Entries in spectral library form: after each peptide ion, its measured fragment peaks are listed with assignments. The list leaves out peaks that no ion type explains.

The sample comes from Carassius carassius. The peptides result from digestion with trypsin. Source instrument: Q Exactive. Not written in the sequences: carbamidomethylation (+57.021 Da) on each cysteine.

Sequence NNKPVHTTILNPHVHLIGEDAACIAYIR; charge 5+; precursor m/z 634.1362
175.1189 ... 5 = y1
229.0954 ... 1 = b2
232.0744 ... 1 = int. AC
246.1269 ... 6 = int. CI-CO
271.1754 ... 1 = y2-NH3
274.1214 ... 1 = int. CI
288.2048 ... 2 = y2
302.0981 ... 2 = int. GED
398.2127 ... 2 = y6²⁺
415.1821 ... 1 = int. IGED
446.7406 ... 1 = b8²⁺
451.2648 ... 16 = y3
494.2710 ... 1 = b9-H2O²⁺
503.2764 ... 2 = b9²⁺
522.3030 ... 60 = y4
568.3120 ... 4 = b15³⁺
616.8397 ... 5 = b11²⁺
643.6996 ... 2 = b17³⁺
744.0615 ... 4 = b20³⁺
767.7436 ... 2 = b21³⁺
795.4189 ... 23 = y6
866.4440 ... 10 = y7
937.4983 ... 1 = y8
1238.5881 ... 2 = y11
1815.9948 ... 8 = b16
2212.1401 ... 19 = b20-H2O
2230.1729 ... 100 = b20
2301.2148 ... 40 = b21
Confidence in the match: 99%

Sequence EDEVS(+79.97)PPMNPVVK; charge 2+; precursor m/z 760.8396
227.0662 ... 13 = b2-H2O
245.0760 ... 11 = b2
246.1811 ... 10 = y2
356.1069 ... 8 = b3-H2O
374.1175 ... 16 = b3
440.1935 ... 4 = int. PPMN
441.2511 ... 2 = y8²⁺
442.3023 ... 24 = y4
475.7592 ... 9 = y9-H3PO4²⁺
542.2079 ... 4 = b5-H3PO4
639.2565 ... 4 = b6-H3PO4
647.3257 ... 4 = y12-H3PO4²⁺
687.3806 ... 5 = y6
784.4373 ... 61 = y7
881.4907 ... 100 = y8
950.5085 ... 24 = y9-H3PO4
1048.4930 ... 13 = y9
1049.5709 ... 28 = y10-H3PO4
Confidence in the match: 99%

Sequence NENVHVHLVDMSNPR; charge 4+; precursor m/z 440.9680
158.0929 ... 5 = y1-NH3
175.1188 ... 39 = y1
216.0958 ... 5 = a2
226.0819 ... 6 = b2-H2O
237.1346 ... 7 = int. VH
244.0926 ... 6 = b2
254.1602 ... 5 = y2-H2O
255.1446 ... 27 = y2-NH3
272.1712 ... 100 = y2
369.1903 ... 22 = y3-NH3
386.2146 ... 29 = y3
472.2377 ... 8 = b8²⁺
473.2472 ... 80 = y4
594.2601 ... 8 = b5
604.2820 ... 12 = y5
719.3138 ... 46 = y6
830.3798 ... 68 = b7
1140.5431 ... 21 = b10-NH3
1157.5720 ... 69 = b10
Confidence in the match: 99%

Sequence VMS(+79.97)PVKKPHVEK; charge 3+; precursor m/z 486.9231
169.1337 ... 2 = int. PV-CO
197.1287 ... 1 = int. PV
203.1216 ... 9 = a2
231.1163 ... 2 = b2
235.1192 ... 3 = int. PH
257.1970 ... 1 = int. KK
258.1450 ... 3 = y2-H2O
276.1559 ... 2 = y2
300.1382 ... 3 = b3-H3PO4
375.2260 ... 3 = y3
398.1149 ... 2 = b3
512.2857 ... 2 = y4
591.3228 ... 2 = y5-H2O
605.8231 ... 1 = y10-H2O²⁺
609.3361 ... 17 = y5
719.4213 ... 3 = y6-H2O
737.4340 ... 7 = y6
865.5259 ... 10 = y7
964.5956 ... 4 = y8
986.5632 ... 3 = b9-H3PO4
1061.6476 ... 21 = y9
1130.6682 ... 61 = y10-H3PO4
1228.6449 ... 6 = y10
1261.7089 ... 100 = y11-H3PO4
1359.6895 ... 6 = y11
1458.7534 ... 15 = prec
Confidence in the match: 99%

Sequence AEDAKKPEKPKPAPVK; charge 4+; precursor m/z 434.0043
169.0977 ... 2 = int. PA
169.1343 ... 3 = int. PV-CO
173.0926 ... 47 = a2
197.1289 ... 30 = int. PV
199.1081 ... 3 = int. PE-CO
200.1398 ... 11 = int. AK
201.0878 ... 24 = b2
226.1554 ... 21 = int. KP
227.1042 ... 4 = int. PE
246.1828 ... 3 = y2
256.1660 ... 12 = y5²⁺
257.1960 ... 4 = int. KK
316.1139 ... 6 = b3
328.2351 ... 4 = int. AKK
343.2348 ... 32 = y3
354.2511 ... 4 = int. KKP
355.1983 ... 13 = int. KPE
368.7395 ... 6 = y7²⁺
414.2714 ... 6 = y4
511.3259 ... 32 = y5
554.6594 ... 12 = y15³⁺
580.3502 ... 13 = int. PEKPK
736.4733 ... 36 = y7
864.5693 ... 21 = y8
1090.6632 ... 70 = y10
1218.7510 ... 27 = y11
1417.8969 ... 36 = y13
1532.9166 ... 100 = y14
1643.9514 ... 63 = y15-H2O
Confidence in the match: 99%